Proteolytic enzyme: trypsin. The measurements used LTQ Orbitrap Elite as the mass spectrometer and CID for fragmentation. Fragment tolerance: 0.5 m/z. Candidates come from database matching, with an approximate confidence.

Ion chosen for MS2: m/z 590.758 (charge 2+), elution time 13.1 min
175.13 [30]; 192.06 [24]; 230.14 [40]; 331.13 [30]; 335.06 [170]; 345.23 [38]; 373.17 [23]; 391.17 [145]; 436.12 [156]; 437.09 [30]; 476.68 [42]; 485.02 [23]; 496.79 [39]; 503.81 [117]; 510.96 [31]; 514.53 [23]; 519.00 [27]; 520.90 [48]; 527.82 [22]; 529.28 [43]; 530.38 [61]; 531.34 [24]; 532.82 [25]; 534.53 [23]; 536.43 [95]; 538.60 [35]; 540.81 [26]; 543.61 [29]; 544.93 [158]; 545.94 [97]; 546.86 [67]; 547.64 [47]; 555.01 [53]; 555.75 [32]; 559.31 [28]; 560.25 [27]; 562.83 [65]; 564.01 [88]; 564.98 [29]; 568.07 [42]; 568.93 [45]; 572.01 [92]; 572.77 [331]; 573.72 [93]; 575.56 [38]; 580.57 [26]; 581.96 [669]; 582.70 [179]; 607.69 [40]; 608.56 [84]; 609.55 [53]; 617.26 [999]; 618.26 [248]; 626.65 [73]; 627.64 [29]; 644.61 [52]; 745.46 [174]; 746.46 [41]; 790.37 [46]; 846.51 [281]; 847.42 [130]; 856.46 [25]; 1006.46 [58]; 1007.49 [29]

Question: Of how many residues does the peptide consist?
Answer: Number of residues: 9.

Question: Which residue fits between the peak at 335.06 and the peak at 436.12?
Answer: Between the peaks lies a gap of 101.06, matching threonine (T), for which the residue mass is 101.05.

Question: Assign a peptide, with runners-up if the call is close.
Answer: C[Propionamide]C[Carbamidomethyl]TKPESER (confidence 0.90)

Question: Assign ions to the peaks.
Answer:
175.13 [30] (y1); 192.06 [24] (n/a); 230.14 [40] (n/a); 331.13 [30] (n/a); 335.06 [170] (b2); 345.23 [38] (n/a); 373.17 [23] (n/a); 391.17 [145] (y3); 436.12 [156] (b3); 437.09 [30] (b3 isotope); 476.68 [42] (n/a); 485.02 [23] (n/a); 496.79 [39] (n/a); 503.81 [117] (y8(2+) or b8(2+)); 510.96 [31] (n/a); 514.53 [23] (n/a); 519.00 [27] (n/a); 520.90 [48] (n/a); 527.82 [22] (n/a); 529.28 [43] (n/a); 530.38 [61] (n/a); 531.34 [24] (n/a); 532.82 [25] (n/a); 534.53 [23] (n/a); 536.43 [95] (n/a); 538.60 [35] (n/a); 540.81 [26] (n/a); 543.61 [29] (n/a); 544.93 [158] (n/a); 545.94 [97] (n/a); 546.86 [67] (n/a); 547.64 [47] (n/a); 555.01 [53] (n/a); 555.75 [32] (n/a); 559.31 [28] (n/a); 560.25 [27] (n/a); 562.83 [65] (n/a); 564.01 [88] (n/a); 564.98 [29] (n/a); 568.07 [42] (n/a); 568.93 [45] (n/a); 572.01 [92] (n/a); 572.77 [331] (n/a); 573.72 [93] (n/a); 575.56 [38] (n/a); 580.57 [26] (n/a); 581.96 [669] (prec-18(2+)); 582.70 [179] (prec-17(2+)); 607.69 [40] (n/a); 608.56 [84] (n/a); 609.55 [53] (n/a); 617.26 [999] (y5); 618.26 [248] (y5 isotope); 626.65 [73] (n/a); 627.64 [29] (n/a); 644.61 [52] (n/a); 745.46 [174] (y6); 746.46 [41] (y6 isotope); 790.37 [46] (b6); 846.51 [281] (y7); 847.42 [130] (y7 isotope); 856.46 [25] (n/a); 1006.46 [58] (n/a); 1007.49 [29] (n/a)

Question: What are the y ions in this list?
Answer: y1, y3, y5, y6 and y7.

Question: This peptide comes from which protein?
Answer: Albumin (ALB, P02769, Bos taurus), residues 460 to 468.

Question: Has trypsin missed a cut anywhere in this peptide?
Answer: The peptide contains none.